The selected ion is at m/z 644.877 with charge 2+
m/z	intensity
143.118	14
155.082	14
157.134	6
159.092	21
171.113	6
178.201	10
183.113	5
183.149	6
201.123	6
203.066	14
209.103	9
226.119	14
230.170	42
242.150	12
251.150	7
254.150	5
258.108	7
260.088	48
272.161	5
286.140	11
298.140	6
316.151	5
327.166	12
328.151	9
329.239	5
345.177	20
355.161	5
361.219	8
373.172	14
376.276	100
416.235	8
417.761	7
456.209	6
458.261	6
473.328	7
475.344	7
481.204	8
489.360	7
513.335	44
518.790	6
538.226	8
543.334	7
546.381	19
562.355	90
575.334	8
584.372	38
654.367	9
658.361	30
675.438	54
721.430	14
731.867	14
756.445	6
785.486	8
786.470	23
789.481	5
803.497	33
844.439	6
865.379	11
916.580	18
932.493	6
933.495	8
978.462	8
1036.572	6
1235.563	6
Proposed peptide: SDGLLQLWK[TMT6plex], 0.99
Theoretical neutral mass: 1287.7390 Da; Share of listed intensity explained: 54%; Source protein: Pleckstrin homology-like domain family A member 1 (Phlda1, Q62392); Position in protein: 163-171; Order not shown by the fragments: S1-D2
Annotated peaks: internal GL-CO (143.118); imm(W) (159.092); internal GL (171.113); b2 (203.066); intact tag (230.170); internal LQ (242.150); b3 (260.088); internal DGL (286.140); a4 (345.177); b4-H2O (355.161); b4 (373.172); y1 (376.276); y2 (562.355); y3 (675.438); y4-H2O (785.486); y4-NH3 (786.470); y4 (803.497); y5 (916.580)

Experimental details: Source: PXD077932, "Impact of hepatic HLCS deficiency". Biological source: Mus musculus. Enzyme: trypsin. Acquisition: HCD on Orbitrap Fusion Lumos.